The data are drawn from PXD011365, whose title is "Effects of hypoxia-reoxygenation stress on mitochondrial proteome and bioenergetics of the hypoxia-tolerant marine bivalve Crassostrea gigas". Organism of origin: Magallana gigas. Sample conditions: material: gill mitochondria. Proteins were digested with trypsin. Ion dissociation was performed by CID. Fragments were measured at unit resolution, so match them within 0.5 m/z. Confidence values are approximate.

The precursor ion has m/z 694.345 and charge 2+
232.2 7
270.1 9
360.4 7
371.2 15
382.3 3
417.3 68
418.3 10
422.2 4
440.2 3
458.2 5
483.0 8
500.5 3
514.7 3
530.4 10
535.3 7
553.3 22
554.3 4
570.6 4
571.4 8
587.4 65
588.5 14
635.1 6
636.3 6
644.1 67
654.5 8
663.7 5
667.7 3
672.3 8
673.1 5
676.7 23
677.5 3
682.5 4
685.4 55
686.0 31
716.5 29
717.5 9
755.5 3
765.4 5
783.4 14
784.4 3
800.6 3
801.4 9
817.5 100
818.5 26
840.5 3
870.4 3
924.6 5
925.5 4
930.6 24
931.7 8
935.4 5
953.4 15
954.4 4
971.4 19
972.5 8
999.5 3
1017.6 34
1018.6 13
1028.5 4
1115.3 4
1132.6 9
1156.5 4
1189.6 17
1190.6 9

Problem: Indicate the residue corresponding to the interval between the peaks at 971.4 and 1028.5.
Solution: They sit 57.1 apart, and that matches glycine (G) (residue mass 57.0).

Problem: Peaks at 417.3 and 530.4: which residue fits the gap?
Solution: The peaks are 113.1 apart, matching leucine or isoleucine (L/I) with residue mass 113.1.

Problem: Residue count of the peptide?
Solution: It has 14 residues.

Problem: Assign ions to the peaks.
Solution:
- 232.2: y2
- 360.4: y3
- 371.2: b4
- 417.3: y4
- 418.3: y4 13C
- 440.2: b5-H2O
- 458.2: b5
- 530.4: y5
- 553.3: b6-H2O
- 571.4: b6
- 587.4: y6
- 588.5: y6 13C
- 644.1: y13²⁺
- 672.3: b7
- 685.4: p-H2O²⁺
- 716.5: y7
- 717.5: y7 13C
- 783.4: b8-H2O
- 801.4: b8
- 817.5: y8
- 818.5: y8 13C
- 840.5: b9-H2O
- 930.6: y9
- 931.7: y9 13C
- 953.4: b10-H2O
- 954.4: b10-H2O 13C
- 971.4: b10
- 972.5: b10 13C
- 999.5: y10-H2O
- 1017.6: y10
- 1018.6: y10 13C
- 1028.5: b11
- 1132.6: y11
- 1156.5: b12
- 1189.6: y12
- 1190.6: y12 13C

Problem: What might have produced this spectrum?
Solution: TPGDSITEGIGQGR
Probability: 99%